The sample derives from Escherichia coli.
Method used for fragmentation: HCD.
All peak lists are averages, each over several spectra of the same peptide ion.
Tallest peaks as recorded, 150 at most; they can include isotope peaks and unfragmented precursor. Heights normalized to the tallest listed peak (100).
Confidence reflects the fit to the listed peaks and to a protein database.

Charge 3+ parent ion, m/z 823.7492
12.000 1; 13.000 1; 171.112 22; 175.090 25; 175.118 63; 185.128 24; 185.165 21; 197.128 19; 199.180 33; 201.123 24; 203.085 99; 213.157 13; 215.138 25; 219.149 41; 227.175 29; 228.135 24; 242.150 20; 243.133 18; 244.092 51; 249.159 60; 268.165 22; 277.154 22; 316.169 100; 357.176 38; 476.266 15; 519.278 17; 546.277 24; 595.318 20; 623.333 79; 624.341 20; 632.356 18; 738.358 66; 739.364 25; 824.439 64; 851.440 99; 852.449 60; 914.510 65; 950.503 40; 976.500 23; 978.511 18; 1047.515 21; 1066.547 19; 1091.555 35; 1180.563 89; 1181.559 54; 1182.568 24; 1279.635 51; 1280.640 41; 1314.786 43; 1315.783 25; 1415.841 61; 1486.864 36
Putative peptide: LYGDKLTNAN(+0.98)VVDDVIDFMLGR (probable, 85%); LYGDKLTN(+0.98)ANVVDDVIDFMLGR (unlikely, 15%)
These differ only in where the modification sits.
Mods: deamidation on N10
Theoretical neutral mass: 2468.2257 Da
Order not fixed by the main ion series: L1-Y2, G3-A9, M19-G21
Explained peaks, taking the likeliest candidate: int LG (171.112); y1 (175.118); int VI-CO (185.165); int LT-H2O (197.128); int VI (213.157); int LT (215.138); a2 (249.159); b2 (277.154); b3-H2O (316.169); y4 (476.266); b10++ (546.277); y5 (623.333); y5 iso1 (624.341); y6 (738.358); y6 iso1 (739.364); y7 (851.440); y7 iso1 (852.449); y8 (950.503); b9 (976.500); y9-H2O (1047.515); y10 (1180.563); y10 iso1 (1181.559); y10 iso2 (1182.568); y11 (1279.635); y11 iso1 (1280.640)